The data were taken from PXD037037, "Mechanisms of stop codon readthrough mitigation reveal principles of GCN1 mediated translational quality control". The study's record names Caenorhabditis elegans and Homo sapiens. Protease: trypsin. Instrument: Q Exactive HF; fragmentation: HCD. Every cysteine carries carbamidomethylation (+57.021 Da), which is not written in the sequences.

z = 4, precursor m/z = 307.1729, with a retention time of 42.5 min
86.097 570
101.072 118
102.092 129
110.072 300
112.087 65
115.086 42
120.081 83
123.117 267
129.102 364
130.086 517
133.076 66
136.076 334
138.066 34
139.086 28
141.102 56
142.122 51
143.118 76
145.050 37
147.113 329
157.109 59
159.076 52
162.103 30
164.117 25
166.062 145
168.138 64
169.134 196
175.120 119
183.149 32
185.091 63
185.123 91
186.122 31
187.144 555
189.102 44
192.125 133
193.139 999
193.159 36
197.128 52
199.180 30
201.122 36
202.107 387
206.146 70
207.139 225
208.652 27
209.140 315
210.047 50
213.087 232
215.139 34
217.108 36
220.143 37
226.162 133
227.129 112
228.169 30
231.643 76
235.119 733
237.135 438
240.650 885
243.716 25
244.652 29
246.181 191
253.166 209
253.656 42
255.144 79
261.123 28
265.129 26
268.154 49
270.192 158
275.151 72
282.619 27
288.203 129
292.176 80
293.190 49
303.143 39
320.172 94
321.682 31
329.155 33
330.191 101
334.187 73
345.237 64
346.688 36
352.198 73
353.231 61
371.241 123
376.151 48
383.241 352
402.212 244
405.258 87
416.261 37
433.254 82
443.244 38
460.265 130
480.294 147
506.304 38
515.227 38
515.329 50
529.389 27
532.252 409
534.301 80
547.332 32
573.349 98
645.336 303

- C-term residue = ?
  K, lysine.

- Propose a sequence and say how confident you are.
  TIRYPDPHVK
Confidence: almost certain
Alternative assignments: n/a

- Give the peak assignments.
  immonium L/I	86.097
immonium H	110.072
immonium R-NH3	112.087
y1-H2O	129.102
y1-NH3	130.086
immonium Y	136.076
y1	147.113
b3 2+	186.122
a2	187.144
y3 2+	192.125
b2-H2O	197.128
b2	215.139
y2-H2O	228.169
y4 2+	240.650
y2	246.181
internal PHV	334.187
y6 2+	346.688
b3-H2O	353.231
b3	371.241
internal YPD	376.151
y3	383.241
internal IRY	433.254
y4	480.294
internal RYPD	532.252
b4	534.301

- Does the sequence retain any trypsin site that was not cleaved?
  1 altogether: after R3.